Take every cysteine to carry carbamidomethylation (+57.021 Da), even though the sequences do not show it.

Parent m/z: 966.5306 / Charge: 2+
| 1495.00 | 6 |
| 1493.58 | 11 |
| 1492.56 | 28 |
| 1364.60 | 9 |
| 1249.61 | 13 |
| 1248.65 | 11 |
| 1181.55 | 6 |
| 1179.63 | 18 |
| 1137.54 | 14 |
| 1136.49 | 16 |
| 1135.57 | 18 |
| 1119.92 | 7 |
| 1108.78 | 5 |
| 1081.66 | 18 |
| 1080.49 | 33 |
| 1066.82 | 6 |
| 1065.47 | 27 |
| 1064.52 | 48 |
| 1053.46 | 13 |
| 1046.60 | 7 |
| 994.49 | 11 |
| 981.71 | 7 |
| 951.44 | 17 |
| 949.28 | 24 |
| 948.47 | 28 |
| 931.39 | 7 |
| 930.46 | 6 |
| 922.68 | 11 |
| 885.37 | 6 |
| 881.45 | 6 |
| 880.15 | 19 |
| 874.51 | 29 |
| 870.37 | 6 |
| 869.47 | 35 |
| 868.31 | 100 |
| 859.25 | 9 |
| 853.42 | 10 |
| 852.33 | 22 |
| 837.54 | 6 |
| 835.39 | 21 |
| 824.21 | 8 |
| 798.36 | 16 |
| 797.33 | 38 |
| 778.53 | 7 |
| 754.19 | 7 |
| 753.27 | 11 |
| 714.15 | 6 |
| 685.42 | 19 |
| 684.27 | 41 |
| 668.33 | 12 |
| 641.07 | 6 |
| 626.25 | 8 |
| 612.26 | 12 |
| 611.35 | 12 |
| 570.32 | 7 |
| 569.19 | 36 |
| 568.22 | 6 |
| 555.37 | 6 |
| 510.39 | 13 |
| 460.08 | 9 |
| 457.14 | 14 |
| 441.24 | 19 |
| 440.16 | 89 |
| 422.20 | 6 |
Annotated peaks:
- 440.16: y4
- 569.19: y5
- 684.27: y6
- 797.33: y7
- 868.31: y8
- 1080.49: y10
- 1179.63: y11
- 874.51: y16^2
- 753.27: b7
- 852.33: b8
- 1064.52: b10
- 1135.57: b11
- 1248.65: b12
- 1492.56: b14
- 422.20: y4-18
- 835.39: b8-17
- 948.47: b9-17
- 1046.60: b10-18
- 824.21: a8
- 441.24: y4 M+1
- 570.32: y5 M+1
- 685.42: y6 M+1
- 754.19: b7 M+1
- 798.36: y7 M+1
- 853.42: b8 M+1
- 869.47: y8 M+1
- 1065.47: b10 M+1
- 1081.66: y10 M+1
- 1136.49: b11 M+1
- 1493.58: b14 M+1
Possible sequences:
1. IAPDLDQVLVALDEPPAR [99%]
Modified residues: none | Monoisotopic mass: 1931.0364 Da | Precursor mass error: +5.3 ppm | Explained intensity: 70% | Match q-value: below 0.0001 | Protein: Sensor protein KdpD (kdpD, P21865) | Protein positions: 363-380 | Organism: Escherichia coli | Residues the ladder does not order: I1-A2, P3-Q7, L9-V10, P15-R18

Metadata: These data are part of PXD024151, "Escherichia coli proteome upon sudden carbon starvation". Source species: Escherichia coli. Recorded for this sample: material: cells. The digesting enzyme was trypsin. Setup: LTQ Orbitrap Elite, CID. The fragment scans are low resolution (about ±0.5 m/z).